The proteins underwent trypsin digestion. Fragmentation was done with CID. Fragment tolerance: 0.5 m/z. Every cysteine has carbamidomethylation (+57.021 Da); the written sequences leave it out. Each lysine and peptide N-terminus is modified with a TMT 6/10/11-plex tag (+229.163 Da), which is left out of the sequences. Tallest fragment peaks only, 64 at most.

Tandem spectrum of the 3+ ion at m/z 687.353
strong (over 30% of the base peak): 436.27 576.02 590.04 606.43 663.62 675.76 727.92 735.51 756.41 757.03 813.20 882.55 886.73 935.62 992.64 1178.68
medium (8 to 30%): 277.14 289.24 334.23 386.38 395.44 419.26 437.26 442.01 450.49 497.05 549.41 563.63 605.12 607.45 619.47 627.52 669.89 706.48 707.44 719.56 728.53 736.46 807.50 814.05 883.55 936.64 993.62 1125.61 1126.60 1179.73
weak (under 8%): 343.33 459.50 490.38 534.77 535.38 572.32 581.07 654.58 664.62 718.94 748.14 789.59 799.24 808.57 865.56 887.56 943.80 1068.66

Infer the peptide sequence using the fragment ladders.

From precursor m/z 687.353 and charge 3+, the neutral mass comes to 2059.037 Da.

For the y series, read from the C-terminus and start from water plus a proton (19.018):
y2 289.24: +270.22 = a gap, perhaps N + R
y3 436.27: +147.03 = F
y4 549.41: +113.14 = L/I
y5 606.43: +57.02 = G
y6 735.51: +129.08 = E
y7 882.55: +147.04 = F
y8 1068.66: +186.11 = W
y9 1125.61: +56.95 = G
Subtract the last y ion from the whole peptide (MH+): 934.43 = a gap (residues unknown)

The b series is read from the N-terminus and starts from a proton (1.007):
b1 343.33: +342.32 = L/I with the terminal +229.16
b2 490.38: +147.05 = F
b3 619.47: +129.09 = E
b4 706.48: +87.01 = S
b5 807.50: +101.02 = T
b6 935.62: +128.12 = Q
b7 992.64: +57.02 = G
b8 1178.68: +186.04 = W

What the steps support is LFESTQGWFEGLF<gap 270.22>; they leave the rest open. I and L are not distinguished.

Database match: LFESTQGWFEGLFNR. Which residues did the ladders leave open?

Gap 270.22 -> NR (270.144)
Calculated mass 2059.037 Da; observed 2059.037 Da.

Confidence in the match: secure
Identified fragments:
813.20,b12^2
590.04,b8^2
606.43,y5
882.55,y7
663.62,b9^2
436.27,y3
735.51,y6
992.64,b7
886.73,b13^2
756.41,b11^2
1178.68,b8
727.92,b10^2
935.62,b6
497.05,b7^2
883.55,y7 M+1
607.45,y5 M+1
619.47,b3
1125.61,y9
289.24,y2
736.46,y6 M+1
993.62,b7 M+1
549.41,y4
807.50,b5
1179.73,b8 M+1
563.63,y9^2
442.01,y7^2
437.26,y3 M+1
706.48,b4
936.64,b6 M+1
627.52,y10^2
1126.60,y9 M+1
419.26,y3-NH3
490.38,b2
718.94,b10-H2O^2
865.56,y7-NH3
1068.66,y8
534.77,y8^2
581.07,b8-H2O^2
654.58,b9-H2O^2
789.59,b5-H2O
943.80,b14^2
808.57,b5 M+1
343.33,b1